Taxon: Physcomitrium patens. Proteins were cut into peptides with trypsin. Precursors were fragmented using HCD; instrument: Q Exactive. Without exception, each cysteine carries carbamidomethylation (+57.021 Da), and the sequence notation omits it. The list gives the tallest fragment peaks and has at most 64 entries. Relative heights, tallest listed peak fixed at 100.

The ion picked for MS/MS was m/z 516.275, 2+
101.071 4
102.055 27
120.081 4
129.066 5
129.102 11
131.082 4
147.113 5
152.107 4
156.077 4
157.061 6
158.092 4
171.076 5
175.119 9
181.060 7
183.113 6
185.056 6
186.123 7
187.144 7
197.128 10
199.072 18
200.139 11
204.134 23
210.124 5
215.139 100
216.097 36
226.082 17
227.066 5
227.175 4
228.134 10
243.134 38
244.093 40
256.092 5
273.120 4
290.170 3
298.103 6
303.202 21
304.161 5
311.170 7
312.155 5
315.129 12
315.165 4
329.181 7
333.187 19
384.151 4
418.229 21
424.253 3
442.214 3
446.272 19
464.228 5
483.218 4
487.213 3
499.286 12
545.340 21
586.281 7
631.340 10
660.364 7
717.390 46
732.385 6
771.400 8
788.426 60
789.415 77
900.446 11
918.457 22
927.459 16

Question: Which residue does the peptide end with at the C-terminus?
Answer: K, lysine.

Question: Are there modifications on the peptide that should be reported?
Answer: Negative.

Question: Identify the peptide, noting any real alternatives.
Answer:
1. LEGTNVDVGK | 99%

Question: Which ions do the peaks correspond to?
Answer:
y1: 147.113
y2: 204.134
y3: 303.202
y4: 418.229
y6: 631.340
y7: 732.385
y8: 789.415
y9: 918.457
b2: 243.134
y1-H2O: 129.102
y2-H2O: 186.123
y5-H2O: 499.286
y8-H2O: 771.400
y9-H2O: 900.446
a2: 215.139
int. GTN: 273.120
int. TNV: 315.165
Imm-E: 102.055
Looks chimeric with: NEAGDVIGTR (2+), giving y1 175.119, b2 244.093, b3 315.129, y3 333.187, y4 446.272, y5 545.340, y6 660.364, y7 717.390, y8 788.426